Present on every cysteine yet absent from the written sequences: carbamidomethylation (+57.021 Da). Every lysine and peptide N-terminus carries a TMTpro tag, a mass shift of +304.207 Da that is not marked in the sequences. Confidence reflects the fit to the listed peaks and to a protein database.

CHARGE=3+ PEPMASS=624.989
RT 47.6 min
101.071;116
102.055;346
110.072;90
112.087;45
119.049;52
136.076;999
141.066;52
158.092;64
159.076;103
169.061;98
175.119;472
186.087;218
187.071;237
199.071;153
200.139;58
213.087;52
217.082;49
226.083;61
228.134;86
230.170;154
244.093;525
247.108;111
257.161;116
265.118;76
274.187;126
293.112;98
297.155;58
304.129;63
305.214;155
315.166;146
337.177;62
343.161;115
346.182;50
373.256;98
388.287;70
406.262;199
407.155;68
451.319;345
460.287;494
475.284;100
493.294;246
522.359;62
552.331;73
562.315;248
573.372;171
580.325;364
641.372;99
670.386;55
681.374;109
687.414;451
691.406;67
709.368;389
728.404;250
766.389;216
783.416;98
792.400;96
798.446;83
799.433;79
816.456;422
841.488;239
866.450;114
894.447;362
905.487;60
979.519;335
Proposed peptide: TSSEGQYENISVVR 0.90
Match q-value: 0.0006; Observed mass: 1871.945 Da
Assignments: {"Y immonium": 136.076, "EN internal": 244.093, "y(4)": 460.287, "y(1)": 175.119, "y(6)": 687.414, "y(7)": 816.456, "b(4)": 709.368, "b(3)": 580.325, "b(6)": 894.447, "E immonium": 102.055, "y(8)": 979.519, "b(3)-H2O": 562.315, "b(2)": 493.294, "EG internal": 187.071, "GQ internal": 186.087, "b(5)": 766.389, "b(1)": 406.262, "y(5)": 573.372, "whole tag": 305.214, "SE-H2O internal": 199.071, "NIS internal": 315.166, "y(2)": 274.187, "Q immonium": 101.071, "y(2)-NH3": 257.161, "a(6)": 866.450, "a(4)": 681.374, "EG-CO internal": 159.076, "b(2)-H2O": 475.284, "YE internal": 293.112, "y(3)": 373.256, "EG-H2O internal": 169.061, "NI internal": 228.134, "y(7)-H2O": 798.446, "y(7)-NH3": 799.433, "YE-CO internal": 265.118, "a(3)": 552.331, "YEN internal": 407.155, "y(1)-NH3": 158.092, "EN-H2O internal": 226.083, "NIS-H2O internal": 297.155, "NI-CO internal": 200.139, "y(6)-NH3": 670.386, "SE internal": 217.082, "R-NH3 immonium": 112.087}

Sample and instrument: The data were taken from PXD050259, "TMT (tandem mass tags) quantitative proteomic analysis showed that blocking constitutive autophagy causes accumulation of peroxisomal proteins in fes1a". The biological material was derived from Arabidopsis thaliana. Sample details: material: seedlings; medium: MS solid medium. The peptides result from digestion with trypsin. The fragmentation method was HCD, and the measurements were made on Q Exactive HF.